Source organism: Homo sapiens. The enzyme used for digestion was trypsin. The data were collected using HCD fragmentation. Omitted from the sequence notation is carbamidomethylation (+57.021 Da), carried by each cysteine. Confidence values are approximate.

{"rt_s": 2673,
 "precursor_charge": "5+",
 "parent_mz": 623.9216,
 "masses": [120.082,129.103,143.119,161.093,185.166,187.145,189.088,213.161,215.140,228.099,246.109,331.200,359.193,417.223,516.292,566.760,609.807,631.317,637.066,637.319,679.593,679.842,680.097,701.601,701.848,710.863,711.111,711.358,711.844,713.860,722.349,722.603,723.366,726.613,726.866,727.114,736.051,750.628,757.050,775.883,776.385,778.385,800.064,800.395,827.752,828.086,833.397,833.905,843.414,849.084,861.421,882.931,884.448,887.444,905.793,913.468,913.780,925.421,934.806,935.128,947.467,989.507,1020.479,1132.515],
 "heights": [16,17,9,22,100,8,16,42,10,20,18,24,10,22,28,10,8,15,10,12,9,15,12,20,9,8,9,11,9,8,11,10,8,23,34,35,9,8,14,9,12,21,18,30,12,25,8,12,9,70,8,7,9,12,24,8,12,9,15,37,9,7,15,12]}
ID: VLTSGIFETKFQVDKVNFHM[Oxidation]FDVGGQR (prob. 0.99)
Mods: oxidation on M20 | Elemental formula: C141H215N37O41S | Error: +3.8 ppm | Share of listed intensity explained: 57% | Backbone bonds with an ion: 17 of 26
Fragment ions: 120.082 immonium F; 161.093 internal-TS-CO; 185.166 a2+; 187.145 internal-LT-CO; 189.088 internal-TS; 213.161 b2+; 215.140 internal-LT; 228.099 internal-TSG-H2O; 246.109 internal-TSG; 359.193 internal-ETK; 417.223 y4+; 516.292 y5+; 631.317 y6+; 711.844 y12++; 723.366 y18+++; 757.050 y19+++; 775.883 y13++; 776.385 y13++ 13C; 778.385 y7+; 800.064 y20+++; 800.395 y20+++ 13C; 833.397 y14++; 833.905 y14++ 13C; 849.084 y21+++; 861.421 y8-CH4SO+; 882.931 y15++; 905.793 y23+++; 925.421 y8+; 934.806 y24+++; 1020.479 y17++